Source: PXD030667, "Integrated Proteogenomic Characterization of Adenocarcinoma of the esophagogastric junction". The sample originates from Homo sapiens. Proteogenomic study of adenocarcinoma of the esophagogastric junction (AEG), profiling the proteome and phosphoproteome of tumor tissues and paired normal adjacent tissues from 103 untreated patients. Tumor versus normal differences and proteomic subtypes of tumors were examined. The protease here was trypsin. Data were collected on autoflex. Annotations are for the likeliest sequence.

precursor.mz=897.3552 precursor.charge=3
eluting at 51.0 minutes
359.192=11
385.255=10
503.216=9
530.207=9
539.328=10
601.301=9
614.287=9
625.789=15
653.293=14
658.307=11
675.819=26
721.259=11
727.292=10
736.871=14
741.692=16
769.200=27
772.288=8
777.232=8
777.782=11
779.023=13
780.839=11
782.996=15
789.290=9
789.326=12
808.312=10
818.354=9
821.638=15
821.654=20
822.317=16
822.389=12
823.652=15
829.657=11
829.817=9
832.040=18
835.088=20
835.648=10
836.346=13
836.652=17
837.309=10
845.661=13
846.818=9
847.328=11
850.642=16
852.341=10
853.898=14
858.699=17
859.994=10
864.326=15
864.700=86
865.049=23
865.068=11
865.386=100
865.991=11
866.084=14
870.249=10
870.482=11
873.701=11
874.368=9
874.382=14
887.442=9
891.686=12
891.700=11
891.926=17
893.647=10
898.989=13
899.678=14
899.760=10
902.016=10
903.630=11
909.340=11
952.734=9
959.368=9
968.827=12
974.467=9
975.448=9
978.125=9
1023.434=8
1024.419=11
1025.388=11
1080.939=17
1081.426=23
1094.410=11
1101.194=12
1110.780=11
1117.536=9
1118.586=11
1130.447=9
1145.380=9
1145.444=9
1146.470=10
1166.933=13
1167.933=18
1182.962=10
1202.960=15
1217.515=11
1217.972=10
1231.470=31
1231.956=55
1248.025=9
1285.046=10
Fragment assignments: 530.21 -> b5 | 625.79 -> y10 2+ | 789.29 -> b14 2+ | 837.31 -> b15-H2O 2+ | 853.90 -> y14 2+ | 864.70 -> prec-H3PO4 3+ | 891.69 -> prec-NH3 3+ | 1023.43 -> y17 2+ | 1080.94 -> y18 2+ | 1145.44 -> y19 2+ | 1166.93 -> b20 2+ | 1202.96 -> y20 2+ | 1231.47 -> b21 2+
Ranked matches:
* VGEDEDGS(ph)DEEVVHNEDIHFEPI: fair, 70%